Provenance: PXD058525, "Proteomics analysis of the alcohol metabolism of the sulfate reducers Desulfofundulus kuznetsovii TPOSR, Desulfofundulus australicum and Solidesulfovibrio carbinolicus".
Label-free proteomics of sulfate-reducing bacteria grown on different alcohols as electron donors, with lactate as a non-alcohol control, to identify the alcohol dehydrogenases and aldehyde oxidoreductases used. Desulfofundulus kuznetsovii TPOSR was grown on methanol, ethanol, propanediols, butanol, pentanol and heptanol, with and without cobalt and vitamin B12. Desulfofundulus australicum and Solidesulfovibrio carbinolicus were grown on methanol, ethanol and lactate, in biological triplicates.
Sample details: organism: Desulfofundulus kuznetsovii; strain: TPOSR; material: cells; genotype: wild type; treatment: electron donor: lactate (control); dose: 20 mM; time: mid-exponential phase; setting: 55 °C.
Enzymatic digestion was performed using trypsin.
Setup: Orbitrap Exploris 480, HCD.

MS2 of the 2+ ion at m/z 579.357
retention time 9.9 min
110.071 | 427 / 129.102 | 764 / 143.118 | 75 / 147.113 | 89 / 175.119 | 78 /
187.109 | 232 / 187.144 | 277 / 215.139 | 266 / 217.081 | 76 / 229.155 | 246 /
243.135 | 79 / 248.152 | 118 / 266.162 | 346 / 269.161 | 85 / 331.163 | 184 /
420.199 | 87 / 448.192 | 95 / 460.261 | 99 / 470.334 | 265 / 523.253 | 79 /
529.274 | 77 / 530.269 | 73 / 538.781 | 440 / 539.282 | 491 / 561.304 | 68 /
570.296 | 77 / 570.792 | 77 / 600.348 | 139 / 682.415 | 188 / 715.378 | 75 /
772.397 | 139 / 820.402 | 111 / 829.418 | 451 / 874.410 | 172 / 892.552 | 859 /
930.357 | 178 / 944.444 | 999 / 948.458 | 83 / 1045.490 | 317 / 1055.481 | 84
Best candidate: HKPLPDPILK
Match confidence: strong, 90%
Mods: none; Share of listed intensity explained: 34%; Cleavages seen: 4 of 9; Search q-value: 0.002; Precursor neutral mass: 1156.699 Da
Fragment annotation:
110.071 | 427 imm. H / 129.102 | 764 y(1)-H2O / 143.118 | 75 unknown / 147.113 | 89 y(1) / 175.119 | 78 unknown /
187.109 | 232 unknown / 187.144 | 277 unknown / 215.139 | 266 unknown / 217.081 | 76 unknown / 229.155 | 246 unknown /
243.135 | 79 unknown / 248.152 | 118 b(2)-H2O / 266.162 | 346 b(2) / 269.161 | 85 unknown / 331.163 | 184 unknown /
420.199 | 87 unknown / 448.192 | 95 unknown / 460.261 | 99 unknown / 470.334 | 265 y(4) / 523.253 | 79 unknown /
529.274 | 77 unknown / 530.269 | 73 unknown / 538.781 | 440 unknown / 539.282 | 491 unknown / 561.304 | 68 unknown /
570.296 | 77 unknown / 570.792 | 77 unknown / 600.348 | 139 unknown / 682.415 | 188 y(6) / 715.378 | 75 unknown /
772.397 | 139 unknown / 820.402 | 111 unknown / 829.418 | 451 unknown / 874.410 | 172 unknown / 892.552 | 859 y(8) /
930.357 | 178 unknown / 944.444 | 999 unknown / 948.458 | 83 unknown / 1045.490 | 317 unknown / 1055.481 | 84 unknown